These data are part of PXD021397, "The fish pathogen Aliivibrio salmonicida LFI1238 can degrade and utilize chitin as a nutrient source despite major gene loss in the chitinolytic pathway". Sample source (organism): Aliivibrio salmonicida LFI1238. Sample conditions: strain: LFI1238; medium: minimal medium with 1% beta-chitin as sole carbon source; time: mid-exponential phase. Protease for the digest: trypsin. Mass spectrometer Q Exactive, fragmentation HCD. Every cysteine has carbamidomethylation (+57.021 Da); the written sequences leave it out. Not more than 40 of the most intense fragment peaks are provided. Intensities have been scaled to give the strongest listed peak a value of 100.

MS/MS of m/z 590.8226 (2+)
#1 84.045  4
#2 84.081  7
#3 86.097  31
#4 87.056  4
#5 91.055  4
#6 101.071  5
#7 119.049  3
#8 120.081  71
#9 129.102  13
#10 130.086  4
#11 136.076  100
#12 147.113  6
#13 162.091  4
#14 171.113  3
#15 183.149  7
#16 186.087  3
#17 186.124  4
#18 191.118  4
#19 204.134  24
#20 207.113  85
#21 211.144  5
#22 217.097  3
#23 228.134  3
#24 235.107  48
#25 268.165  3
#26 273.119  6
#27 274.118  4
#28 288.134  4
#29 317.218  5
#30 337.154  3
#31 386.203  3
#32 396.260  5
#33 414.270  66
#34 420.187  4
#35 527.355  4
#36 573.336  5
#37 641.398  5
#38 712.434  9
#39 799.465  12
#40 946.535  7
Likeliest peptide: YAFSANIPLGK
Probability: 99%
Mods: none; Molecular formula: C56H85N13O15; Monoisotopic mass: 1179.6288 Da; Bond coverage: 9 of 10; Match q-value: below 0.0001; Source protein: Outer membrane protein (VSAL_I1475, B6EL61); Residues: 122-132; Organism: Aliivibrio salmonicida; Observed mass: 1179.631 Da; Residues whose order the peaks leave open: Y1-A2
Assigned peaks:
imm K-NH3 84.081
imm L/I 86.097
imm N 87.056
imm F 120.081
y1-H2O 129.102
y1-NH3 130.086
imm Y 136.076
y1 147.113
internal-LG 171.113
internal-IP-CO 183.149
internal-AN 186.087
y2-H2O 186.124
y2 204.134
a2 207.113
internal-IP 211.144
b2-H2O 217.097
internal-NI 228.134
b2 235.107
internal-PLG 268.165
internal-SAN 273.119
y3 317.218
internal-SANI 386.203
y4-H2O 396.260
y4 414.270
internal-FSAN 420.187
y5 527.355
y6 641.398
y7 712.434
y8 799.465
y9 946.535